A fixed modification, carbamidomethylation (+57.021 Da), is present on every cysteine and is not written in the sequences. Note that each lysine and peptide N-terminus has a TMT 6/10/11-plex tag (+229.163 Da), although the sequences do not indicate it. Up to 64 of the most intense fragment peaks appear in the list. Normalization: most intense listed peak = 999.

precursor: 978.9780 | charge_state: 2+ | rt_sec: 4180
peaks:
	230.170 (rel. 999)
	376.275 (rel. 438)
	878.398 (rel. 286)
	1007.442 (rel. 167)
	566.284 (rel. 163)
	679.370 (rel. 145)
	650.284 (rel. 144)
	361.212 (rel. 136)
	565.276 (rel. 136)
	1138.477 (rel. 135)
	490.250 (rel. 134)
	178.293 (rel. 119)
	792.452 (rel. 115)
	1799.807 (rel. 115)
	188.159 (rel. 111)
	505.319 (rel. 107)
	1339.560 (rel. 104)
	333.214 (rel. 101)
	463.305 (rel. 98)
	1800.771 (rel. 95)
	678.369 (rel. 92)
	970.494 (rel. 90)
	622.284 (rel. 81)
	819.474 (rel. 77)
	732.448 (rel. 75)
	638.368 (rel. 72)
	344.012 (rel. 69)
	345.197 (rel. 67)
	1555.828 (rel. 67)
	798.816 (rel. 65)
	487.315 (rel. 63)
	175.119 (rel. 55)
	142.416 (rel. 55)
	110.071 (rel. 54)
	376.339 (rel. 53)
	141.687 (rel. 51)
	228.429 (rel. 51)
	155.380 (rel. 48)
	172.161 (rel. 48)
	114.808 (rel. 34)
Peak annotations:
* 376.275 = y1+ +K
* 505.319 = y2+ +E
* 732.448 = y4+ +NL
* 819.474 = y5+ +S
* 361.212 = b1+ +M
* 490.250 = b2+ +E
* 650.284 = b3+ +C
* 878.398 = b5+ +LD
* 1007.442 = b6+ +E
* 1138.477 = b7+ +M
* 1339.560 = b9+ +SN
* 487.315 = y2-H2O+
* 333.214 = a1+
* 622.284 = a3+
* 230.170 = cleaved tag
Assignment: MECLDEMSNLEK (confidence 99%)
Modifications: only the fixed ones
Formula: C75[13C]8H139N17[15N]2O28S3
Precursor mass error: +0.3 ppm
Bond coverage: 10 of 11
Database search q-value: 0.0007
Residues the ladder does not order: L4-D5

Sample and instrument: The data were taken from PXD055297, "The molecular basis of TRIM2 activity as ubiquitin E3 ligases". Organisms in this study: Homo sapiens and Mus musculus. Experimental condition: method: TMT isobaric labelling, high pH reversed-phase fractionation, nanoLC-MS/MS DDA; fraction: fraction 10. Digestion of the proteins employed trypsin. Acquired with HCD fragmentation.